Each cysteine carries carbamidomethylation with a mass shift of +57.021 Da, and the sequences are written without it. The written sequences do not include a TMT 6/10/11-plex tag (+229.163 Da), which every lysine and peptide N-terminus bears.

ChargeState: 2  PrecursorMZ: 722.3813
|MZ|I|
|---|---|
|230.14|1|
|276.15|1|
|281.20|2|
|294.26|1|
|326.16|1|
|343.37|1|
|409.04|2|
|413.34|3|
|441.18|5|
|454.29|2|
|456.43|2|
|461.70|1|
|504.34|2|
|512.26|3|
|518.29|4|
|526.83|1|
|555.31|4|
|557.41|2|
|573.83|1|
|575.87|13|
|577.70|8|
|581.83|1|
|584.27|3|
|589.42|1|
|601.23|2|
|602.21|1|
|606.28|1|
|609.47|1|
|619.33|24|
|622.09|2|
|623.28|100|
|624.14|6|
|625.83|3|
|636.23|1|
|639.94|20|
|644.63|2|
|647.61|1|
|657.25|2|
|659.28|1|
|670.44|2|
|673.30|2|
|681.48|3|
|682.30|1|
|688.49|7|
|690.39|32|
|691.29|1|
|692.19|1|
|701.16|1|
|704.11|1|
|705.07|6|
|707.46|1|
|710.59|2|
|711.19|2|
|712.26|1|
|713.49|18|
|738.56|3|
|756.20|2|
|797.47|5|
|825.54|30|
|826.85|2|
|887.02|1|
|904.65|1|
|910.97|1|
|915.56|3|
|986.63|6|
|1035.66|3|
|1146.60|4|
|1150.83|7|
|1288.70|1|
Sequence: LLTMHPLDQM(+15.99) 99%
Precursor mass error: +1.1 ppm | Intensity explained: 34% | Backbone bonds with an ion: 5 of 9 | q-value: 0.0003 | Protein match: arginine--tRNA ligase (PAPYR_3916, A0ABQ8UKX4) | Position in protein: 720-729 | Species: Paratrimastix pyriformis | Stretches of unproven order: L1-M4, P6-L7
Peak labels: 413.34 b5²⁺; 504.34 y4-H2O; 575.87 b8²⁺; 619.33 y5; 639.94 b9²⁺; 688.49 b4; 713.49 prec-H2O²⁺; 797.47 a5; 825.54 b5; 1035.66 b7; 1150.83 b8

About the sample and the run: The sample derives from Paratrimastix pyriformis. Conditions of this sample: material: cells; tmt channels: differential centrifugation subcellular fractions (LOPIT). The digesting enzyme was trypsin. The measurements used Orbitrap Fusion as the mass spectrometer and CID for fragmentation. Fragment m/z values are accurate only to about 0.5.